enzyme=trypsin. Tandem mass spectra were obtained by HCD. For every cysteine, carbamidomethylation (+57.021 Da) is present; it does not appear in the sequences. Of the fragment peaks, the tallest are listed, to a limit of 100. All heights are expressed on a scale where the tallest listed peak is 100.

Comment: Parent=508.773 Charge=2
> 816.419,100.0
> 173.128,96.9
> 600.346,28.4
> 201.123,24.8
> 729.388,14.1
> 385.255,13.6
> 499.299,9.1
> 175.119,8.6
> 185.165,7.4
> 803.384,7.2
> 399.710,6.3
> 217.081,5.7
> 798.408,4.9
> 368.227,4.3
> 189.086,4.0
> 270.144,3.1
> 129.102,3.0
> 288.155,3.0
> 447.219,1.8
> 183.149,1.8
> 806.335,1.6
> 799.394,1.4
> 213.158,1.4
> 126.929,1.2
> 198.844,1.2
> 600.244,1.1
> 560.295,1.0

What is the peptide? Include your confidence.
SLSETNPIR
Conf.: very high
Close rivals: none close

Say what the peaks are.
175.119: y1, 385.255: y3, 499.299: y4, 600.346: y5, 729.388: y6, 816.419: y7, 201.123: b2, 288.155: b3, 368.227: y3-NH3, 798.408: y7-H2O, 799.394: y7-NH3, 399.710: y7-H2O^2, 270.144: b3-H2O, 173.128: a2, 189.086: int SE-CO, 217.081: int SE

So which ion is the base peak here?
At m/z 816.419: y7, corresponding to the last 7 residues (SETNPIR), charge 1+.

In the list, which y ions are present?
y1, y3, y4, y5, y6 and y7.

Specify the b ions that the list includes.
b2 and b3.

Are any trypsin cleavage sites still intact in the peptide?
No missed sites.